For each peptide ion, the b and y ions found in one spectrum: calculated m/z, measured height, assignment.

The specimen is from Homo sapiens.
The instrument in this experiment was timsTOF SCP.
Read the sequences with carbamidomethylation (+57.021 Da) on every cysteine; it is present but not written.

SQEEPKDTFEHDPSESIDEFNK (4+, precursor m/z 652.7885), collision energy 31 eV
261.156,37 y2;
345.140,31 b3;
408.224,26 y3;
474.183,18 b4;
537.267,47 y4;
583.272,32 y10(2+);
596.262,27 b10(2+);
652.294,100 y5;
664.791,22 b11(2+);
709.315,29 y12(2+);
722.305,39 b12(2+);
765.378,21 y6;
770.831,25 b13(2+);
773.836,32 y13(2+);
814.347,46 b14(2+);
814.358,57 b7;
852.410,17 y7;
878.868,31 b15(2+);
922.384,29 b16(2+);
981.452,35 y8;
1019.455,38 y17(2+);
1067.982,9 y18(2+);
1100.961,40 b19(2+);
1165.537,23 y10

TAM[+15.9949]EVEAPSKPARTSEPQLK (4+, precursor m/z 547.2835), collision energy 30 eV
485.308,54 y4;
563.814,77 y10(2+);
614.351,51 y5;
671.378,75 y12(2+);
719.904,88 y13(2+);
819.944,100 y15(2+)

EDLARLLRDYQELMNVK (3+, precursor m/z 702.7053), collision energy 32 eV
491.265,60 y4;
541.801,100 b9(2+);
604.349,42 y5;
704.866,36 y11(2+);
930.967,87 b15(2+);
931.519,17 y15(2+);
980.501,96 b16(2+)

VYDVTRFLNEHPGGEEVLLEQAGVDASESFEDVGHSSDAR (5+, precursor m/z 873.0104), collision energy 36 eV
246.156,82 y2;
535.247,34 y5;
672.306,48 y6;
718.308,100 y13(2+);
729.327,75 y7;
761.824,64 y14(2+);
797.342,42 y15(2+);
828.396,39 y8;
854.856,100 y16(2+);
904.390,84 y17(2+);
922.434,68 b16(2+);
932.901,60 y18(2+);
943.423,33 y9;
968.419,50 y19(2+);
971.968,84 b17(2+);
1028.510,84 b18(2+);
1032.449,46 y20(2+);
1072.465,65 y10;
1085.052,48 b19(2+);
1096.970,56 y21(2+);
1149.574,69 b20(2+);
1213.603,54 b21(2+)